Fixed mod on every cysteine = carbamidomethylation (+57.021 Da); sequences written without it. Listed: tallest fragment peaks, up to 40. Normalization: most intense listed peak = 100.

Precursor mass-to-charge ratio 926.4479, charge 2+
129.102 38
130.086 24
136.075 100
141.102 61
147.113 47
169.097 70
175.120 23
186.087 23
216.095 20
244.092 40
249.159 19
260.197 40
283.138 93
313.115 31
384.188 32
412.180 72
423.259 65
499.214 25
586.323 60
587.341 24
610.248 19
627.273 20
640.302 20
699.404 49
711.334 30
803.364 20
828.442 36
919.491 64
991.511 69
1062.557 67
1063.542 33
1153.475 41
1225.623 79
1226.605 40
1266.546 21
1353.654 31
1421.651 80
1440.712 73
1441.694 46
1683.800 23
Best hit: PANESQYAYELYYIK (confidence 99%)
Chemical formula: C87H122N18O27; Theoretical neutral mass: 1850.8727 Da; Error: +4.6 ppm; Backbone bonds with an ion: 13 of 14; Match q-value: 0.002; Protein: Oligopeptide ABC transporter (Binding lipoprotein) (BATR1942_03350, A0ABM5LUU7); Location: 131-145; Protein's organism: Bacillus atrophaeus; Precursor neutral mass: 1850.881 Da; Termini: one end was not made by the enzyme; Order not shown by the fragments: P1-A2
Fragment annotation: y1-H2O (129.10); y1-NH3 (130.09); imm(Y) (136.08); a2 (141.10); y1 (147.11); b2 (169.10); internal AN (186.09); internal SQ (216.10); internal NE (244.09); y2 (260.20); b3 (283.14); a4 (384.19); b4 (412.18); y3 (423.26); b5 (499.21); y4 (586.32); b6-NH3 (610.25); b6 (627.27); y5 (699.40); y6 (828.44); y7 (991.51); y8 (1062.56); b10 (1153.48); y9 (1225.62); b11 (1266.55); y10 (1353.65); y11 (1440.71); y13 (1683.80)

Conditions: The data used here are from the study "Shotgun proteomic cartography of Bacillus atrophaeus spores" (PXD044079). The sample comes from Bacillus atrophaeus ATCC 9372. Sample conditions: strain: ATCC 9372; material: spores; extract: SDS-PAGE single band, trypsin digest. The digest was prepared with trypsin. MS/MS acquired on Q Exactive HF.